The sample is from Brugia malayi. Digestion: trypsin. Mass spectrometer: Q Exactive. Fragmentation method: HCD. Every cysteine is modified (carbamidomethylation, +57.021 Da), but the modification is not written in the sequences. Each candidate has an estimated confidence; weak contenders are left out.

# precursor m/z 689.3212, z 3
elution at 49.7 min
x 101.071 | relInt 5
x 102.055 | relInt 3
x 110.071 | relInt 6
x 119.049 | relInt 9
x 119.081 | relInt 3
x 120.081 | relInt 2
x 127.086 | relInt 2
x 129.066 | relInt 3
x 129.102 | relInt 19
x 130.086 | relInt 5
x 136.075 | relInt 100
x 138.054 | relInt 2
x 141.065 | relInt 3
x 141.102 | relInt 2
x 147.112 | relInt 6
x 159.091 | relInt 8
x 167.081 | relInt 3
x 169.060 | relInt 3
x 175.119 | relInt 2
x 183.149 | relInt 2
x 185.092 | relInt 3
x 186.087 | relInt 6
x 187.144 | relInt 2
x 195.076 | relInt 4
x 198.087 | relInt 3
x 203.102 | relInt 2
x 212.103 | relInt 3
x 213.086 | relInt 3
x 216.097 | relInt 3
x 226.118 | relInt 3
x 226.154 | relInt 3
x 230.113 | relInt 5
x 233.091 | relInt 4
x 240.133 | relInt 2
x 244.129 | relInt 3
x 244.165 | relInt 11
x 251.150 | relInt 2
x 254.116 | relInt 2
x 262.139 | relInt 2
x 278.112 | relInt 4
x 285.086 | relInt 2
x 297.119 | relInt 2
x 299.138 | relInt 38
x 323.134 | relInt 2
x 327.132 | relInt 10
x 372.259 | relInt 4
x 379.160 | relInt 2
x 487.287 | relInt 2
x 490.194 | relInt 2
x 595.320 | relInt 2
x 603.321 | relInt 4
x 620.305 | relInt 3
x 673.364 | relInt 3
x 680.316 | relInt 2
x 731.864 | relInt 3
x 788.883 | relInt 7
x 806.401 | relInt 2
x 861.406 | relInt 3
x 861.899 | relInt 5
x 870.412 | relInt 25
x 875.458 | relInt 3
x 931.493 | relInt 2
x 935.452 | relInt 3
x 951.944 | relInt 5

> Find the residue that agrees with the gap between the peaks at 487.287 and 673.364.
The spacing comes out at 186.077. That corresponds to tryptophan (W), residue mass 186.079.

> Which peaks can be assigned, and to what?
147.112 y1 +K, 244.165 y2 +P, 372.259 y3 +K, 487.287 y4 +D, 673.364 y5 +W, 875.458 y7 +TT, 731.864 y12^2, 788.883 y13^2 +N, 870.412 y14^2 +Y, 951.944 y15^2 +Y, 327.132 b2 +YY, 490.194 b3 +Y, 129.102 y1-H2O, 130.086 y1-NH3, 226.154 y2-H2O, 861.406 y14-H2O^2, 861.899 y14-NH3^2, 299.138 a2, 185.092 internal TT-H2O, 198.087 internal NT-H2O, 203.102 internal TT, 212.103 internal TQ-H2O, 216.097 internal NT, 230.113 internal TQ, 244.129 internal DK, 278.112 internal YN, 379.160 internal YNT, 101.071 Imm-Q, 102.055 Imm-E, 136.075 Imm-Y, 159.091 Imm-W

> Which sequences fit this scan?
YYYNTQTQETTWDKPK - 0.99

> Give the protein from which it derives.
Bm7628 (Bm7628, A0A0I9R350), residues 477 to 492.

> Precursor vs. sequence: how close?
The m/z calculates to 689.3216, so the error is -0.5 ppm.

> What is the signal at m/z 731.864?
The peak at m/z 731.864 is assigned to y12^2, which represents the last 12 residues (TQTQETTWDKPK), charge 2+.

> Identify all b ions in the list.
b2 and b3.